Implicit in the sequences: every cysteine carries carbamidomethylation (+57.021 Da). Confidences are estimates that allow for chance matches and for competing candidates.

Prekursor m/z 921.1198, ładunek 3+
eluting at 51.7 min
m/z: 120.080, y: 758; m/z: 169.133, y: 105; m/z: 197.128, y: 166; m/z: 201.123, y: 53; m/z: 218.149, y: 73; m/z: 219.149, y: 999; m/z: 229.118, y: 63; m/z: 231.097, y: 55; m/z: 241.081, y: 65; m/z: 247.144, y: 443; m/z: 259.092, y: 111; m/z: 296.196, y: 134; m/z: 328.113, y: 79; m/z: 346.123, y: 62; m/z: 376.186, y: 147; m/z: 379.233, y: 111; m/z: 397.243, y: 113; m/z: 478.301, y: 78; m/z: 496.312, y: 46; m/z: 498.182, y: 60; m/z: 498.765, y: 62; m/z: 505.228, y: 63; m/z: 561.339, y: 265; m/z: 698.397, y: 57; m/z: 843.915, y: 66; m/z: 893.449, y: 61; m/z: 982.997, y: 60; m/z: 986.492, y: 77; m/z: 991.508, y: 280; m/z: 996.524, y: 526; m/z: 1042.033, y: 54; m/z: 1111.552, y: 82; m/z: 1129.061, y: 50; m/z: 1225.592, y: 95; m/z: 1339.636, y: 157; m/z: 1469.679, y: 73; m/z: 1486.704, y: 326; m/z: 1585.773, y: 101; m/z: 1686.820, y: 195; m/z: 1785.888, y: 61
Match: FVEESSTPVVTVFNNDPSNHPFVAK (firm, 99%)
PTMs: none
Chemical formula: C125H185N31O40
Calculated mass: 2760.3395 Da
Precursor error: -0.7 ppm
Cleavages seen: 16 of 24
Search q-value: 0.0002
Order taken from the database: F1-V2, P8-V9, P17-N19, P21-V23, A24-K25
Labelled peaks:
y2 218.149
y5 561.339
y6 698.397
y9 996.524
y9^2+ 498.765
y10 1111.552
y11 1225.592
y12 1339.636
y13 1486.704
y14 1585.773
y15 1686.820
y15^2+ 843.915
y16 1785.888
y16^2+ 893.449
y18^2+ 991.508
y19^2+ 1042.033
y21^2+ 1129.061
b2 247.144
b3 376.186
b4 505.228
y2-NH3 201.123
y13-NH3 1469.679
y18-NH3^2+ 982.997
a2 219.149
internal-PV-CO 169.133
internal-PV 197.128
internal-VE 229.118
internal-EE-CO 231.097
internal-EE-H2O 241.081
internal-EE 259.092
internal-PVV 296.196
internal-EES-H2O 328.113
internal-EES 346.123
internal-TPVV 397.243
internal-PVVTV 496.312
imm F 120.080

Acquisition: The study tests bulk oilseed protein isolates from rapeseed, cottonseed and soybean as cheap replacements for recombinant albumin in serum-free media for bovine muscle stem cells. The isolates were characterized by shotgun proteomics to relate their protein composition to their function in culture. Sample details: organism: Glycine max; material: soybean protein isolate; extract: alkaline extraction, acid precipitation, soluble at pH 7.2, ultrafiltration 3 kDa. Proteins were proteolysed with trypsin. MS/MS on Orbitrap Exploris 480, fragmentation by HCD.